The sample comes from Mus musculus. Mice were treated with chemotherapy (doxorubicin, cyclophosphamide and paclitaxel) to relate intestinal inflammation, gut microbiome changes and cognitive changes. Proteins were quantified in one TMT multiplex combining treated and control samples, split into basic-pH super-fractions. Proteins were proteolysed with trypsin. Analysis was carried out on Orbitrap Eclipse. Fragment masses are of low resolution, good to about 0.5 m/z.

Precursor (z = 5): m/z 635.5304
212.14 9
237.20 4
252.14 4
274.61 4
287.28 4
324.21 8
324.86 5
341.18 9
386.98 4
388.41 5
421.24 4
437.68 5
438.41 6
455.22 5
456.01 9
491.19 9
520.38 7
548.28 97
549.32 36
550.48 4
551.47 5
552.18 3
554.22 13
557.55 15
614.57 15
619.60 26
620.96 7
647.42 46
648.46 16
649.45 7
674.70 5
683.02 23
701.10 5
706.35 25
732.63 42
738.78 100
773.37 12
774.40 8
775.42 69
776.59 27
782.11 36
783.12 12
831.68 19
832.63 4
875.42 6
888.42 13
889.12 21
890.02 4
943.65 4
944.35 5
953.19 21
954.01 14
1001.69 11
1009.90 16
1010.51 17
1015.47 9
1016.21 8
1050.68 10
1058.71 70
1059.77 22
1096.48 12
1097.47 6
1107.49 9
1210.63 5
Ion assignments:
773.37,y5
557.55,y8++
614.57,y9++
683.02,y10++
782.11,y12++
831.68,y13++
888.42,y14++
953.19,y15++
1009.90,y16++
1058.71,y17++
706.35,y17+++
1107.49,y18++
738.78,y18+++
287.28,b1
491.19,b3
548.28,b4
647.42,b5
324.21,b5++
775.42,b6
1096.48,y8-NH3
1210.63,y9-NH3
520.38,a4
732.63,y11++ or y18-H2O+++
549.32,b4 13C
648.46,b5 13C
776.59,b6 13C
1097.47,y8-NH3 13C
Possible sequences:
- [TMT6plex]-GFGGVQVSPPNENVVVHNPSRPWWER, secure, 99%
PTMs: a TMT 6/10/11-plex tag on the N-terminus
Elemental formula: C141[13C]4H214N41[15N]O39
Theoretical neutral mass: 3172.6158 Da
Backbone bonds with an ion: 16 of 25
Order taken from the database: F2-G3, V7-S8, P19-R21, P22-R26